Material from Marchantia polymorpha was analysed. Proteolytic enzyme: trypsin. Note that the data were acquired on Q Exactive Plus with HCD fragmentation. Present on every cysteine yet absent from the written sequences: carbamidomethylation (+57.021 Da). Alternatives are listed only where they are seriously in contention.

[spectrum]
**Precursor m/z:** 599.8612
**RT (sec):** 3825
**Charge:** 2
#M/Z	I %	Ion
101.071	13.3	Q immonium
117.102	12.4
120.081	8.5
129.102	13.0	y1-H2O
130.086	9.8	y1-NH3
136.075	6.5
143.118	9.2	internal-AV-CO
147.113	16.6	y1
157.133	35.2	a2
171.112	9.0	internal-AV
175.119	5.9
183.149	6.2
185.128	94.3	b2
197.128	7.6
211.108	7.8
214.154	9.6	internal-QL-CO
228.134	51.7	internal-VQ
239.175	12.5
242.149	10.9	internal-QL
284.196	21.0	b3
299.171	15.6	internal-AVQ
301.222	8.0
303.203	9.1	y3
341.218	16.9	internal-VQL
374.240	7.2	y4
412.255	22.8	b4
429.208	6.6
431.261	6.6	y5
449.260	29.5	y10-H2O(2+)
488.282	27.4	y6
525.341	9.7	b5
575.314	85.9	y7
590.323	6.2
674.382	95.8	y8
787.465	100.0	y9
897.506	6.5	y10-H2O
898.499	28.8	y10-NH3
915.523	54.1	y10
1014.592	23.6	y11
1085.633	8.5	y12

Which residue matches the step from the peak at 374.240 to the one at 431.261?
The spacing comes out at 57.021. That corresponds to glycine (G), residue mass 57.021.

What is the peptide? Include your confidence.
1. LAVQLVSGGAGVK (prob. 0.99)

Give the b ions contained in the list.
b2, b3, b4 and b5.